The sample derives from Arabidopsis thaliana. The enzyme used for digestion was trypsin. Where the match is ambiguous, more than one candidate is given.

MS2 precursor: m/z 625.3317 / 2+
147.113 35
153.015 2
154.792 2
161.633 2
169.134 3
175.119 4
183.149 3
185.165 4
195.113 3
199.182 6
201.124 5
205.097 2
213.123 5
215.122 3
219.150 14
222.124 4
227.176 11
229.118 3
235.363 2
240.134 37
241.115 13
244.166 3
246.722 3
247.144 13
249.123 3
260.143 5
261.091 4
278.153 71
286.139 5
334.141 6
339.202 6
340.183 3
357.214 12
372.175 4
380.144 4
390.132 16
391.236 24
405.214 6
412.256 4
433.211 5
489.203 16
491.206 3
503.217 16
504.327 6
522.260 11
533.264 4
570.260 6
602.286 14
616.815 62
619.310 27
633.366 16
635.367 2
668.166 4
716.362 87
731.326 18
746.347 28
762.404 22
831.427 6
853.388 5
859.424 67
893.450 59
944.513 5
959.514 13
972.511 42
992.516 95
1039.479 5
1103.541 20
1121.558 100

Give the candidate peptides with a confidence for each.
1. KEVMEEIIMK	99%

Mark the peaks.
147.11 y1
199.18 int(II-CO)
201.12 int(EV-CO)
227.18 int(II)
229.12 int(EV)
240.13 b2-H2O
241.12 b2-NH3
260.14 y2-H2O
261.09 int(ME)
278.15 y2
339.20 b3-H2O
340.18 b3-NH3
357.21 b3
372.18 int(EEI)
390.13 int(MEE)
391.24 y3
489.20 int(EVME)
503.22 int(MEEI)
504.33 y4
616.82 precursor-NH3²⁺
633.37 y5
746.35 b6
762.40 y6
831.43 a7
859.42 b7
893.45 y7
944.51 a8
972.51 b8
992.52 y8
1103.54 b9
1121.56 y9

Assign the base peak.
m/z 1121.558 is due to y9, that is, the last 9 residues (EVMEEIIMK), charge 1+.